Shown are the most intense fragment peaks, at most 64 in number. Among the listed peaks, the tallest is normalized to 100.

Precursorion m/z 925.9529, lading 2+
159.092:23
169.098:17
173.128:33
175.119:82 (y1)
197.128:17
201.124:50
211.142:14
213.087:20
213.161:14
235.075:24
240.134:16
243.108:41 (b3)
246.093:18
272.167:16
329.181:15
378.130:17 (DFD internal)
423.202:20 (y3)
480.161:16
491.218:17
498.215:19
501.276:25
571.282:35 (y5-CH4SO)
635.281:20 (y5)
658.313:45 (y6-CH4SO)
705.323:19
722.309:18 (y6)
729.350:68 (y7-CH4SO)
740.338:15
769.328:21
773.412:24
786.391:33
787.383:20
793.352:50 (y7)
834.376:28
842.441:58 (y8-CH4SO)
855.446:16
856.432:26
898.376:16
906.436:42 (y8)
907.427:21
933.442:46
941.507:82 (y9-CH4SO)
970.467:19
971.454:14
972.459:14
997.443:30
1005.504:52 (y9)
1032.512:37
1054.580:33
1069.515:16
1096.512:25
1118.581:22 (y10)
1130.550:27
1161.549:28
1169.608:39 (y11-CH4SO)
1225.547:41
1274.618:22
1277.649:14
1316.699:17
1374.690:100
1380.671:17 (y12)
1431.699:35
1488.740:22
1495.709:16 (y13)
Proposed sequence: AGNLDFDIVIASPDTM[Oxidation]R, firm, 99%
Formula: C79H127N21O28S | Precursor error: +1.7 ppm | Matched intensity: 39% | Cleavages seen: 11 of 16 | Protein match: Large ribosomal subunit protein uL1 (rplA, Q1LI17) | Position in protein: 106-122 | Neutral mass: 1849.891 Da

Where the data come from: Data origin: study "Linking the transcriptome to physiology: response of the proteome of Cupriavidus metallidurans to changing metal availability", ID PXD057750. The sample is from Cupriavidus metallidurans CH34. The sample: medium: Tris-buffered mineral salt medium with sodium gluconate. Protease used: trypsin. Setup: Orbitrap Exploris 480, HCD.